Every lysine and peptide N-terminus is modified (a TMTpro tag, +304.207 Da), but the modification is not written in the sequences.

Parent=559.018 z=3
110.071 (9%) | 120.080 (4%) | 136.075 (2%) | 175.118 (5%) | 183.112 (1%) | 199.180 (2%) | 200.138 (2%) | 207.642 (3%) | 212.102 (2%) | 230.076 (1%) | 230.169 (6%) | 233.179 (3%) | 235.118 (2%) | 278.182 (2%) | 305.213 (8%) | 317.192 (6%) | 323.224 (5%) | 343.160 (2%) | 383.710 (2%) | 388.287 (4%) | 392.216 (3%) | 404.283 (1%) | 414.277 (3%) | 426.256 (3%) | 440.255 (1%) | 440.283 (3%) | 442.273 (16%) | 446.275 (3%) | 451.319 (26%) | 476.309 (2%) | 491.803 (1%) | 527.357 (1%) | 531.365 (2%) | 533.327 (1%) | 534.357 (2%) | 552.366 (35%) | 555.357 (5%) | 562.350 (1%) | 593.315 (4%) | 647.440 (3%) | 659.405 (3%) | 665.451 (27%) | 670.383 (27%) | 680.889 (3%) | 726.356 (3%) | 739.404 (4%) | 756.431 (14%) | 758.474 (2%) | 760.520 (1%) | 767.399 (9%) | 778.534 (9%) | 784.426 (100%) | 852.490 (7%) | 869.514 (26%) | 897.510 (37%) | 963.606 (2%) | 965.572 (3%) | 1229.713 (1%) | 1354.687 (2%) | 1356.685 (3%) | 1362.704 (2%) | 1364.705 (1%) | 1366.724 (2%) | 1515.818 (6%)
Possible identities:
1. HLDNLLLTK: 99%
Matched intensity: 76%; Backbone bonds with an ion: 8 of 8; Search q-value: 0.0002; Species: Mus musculus
Ion assignments: {"immonium H": 110.071, "internal DN": 230.076, "b2^2+": 278.182, "tag ion": 305.213, "internal LDN": 343.160, "b4-18^2+": 383.710, "a1": 414.277, "b5-18^2+": 440.255, "b1": 442.273, "y1": 451.319, "a2": 527.357, "y2-18": 534.357, "y2": 552.366, "b2": 555.357, "y3-18": 647.440, "y3": 665.451, "b3": 670.383, "a4": 756.431, "y4-18": 760.520, "b4-17": 767.399, "y4": 778.534, "b4": 784.426, "a5": 869.514, "b5": 897.510}

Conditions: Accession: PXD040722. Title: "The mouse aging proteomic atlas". The material is from Mus musculus. Proteins were digested with trypsin. The instrument in this experiment was Orbitrap Fusion Lumos.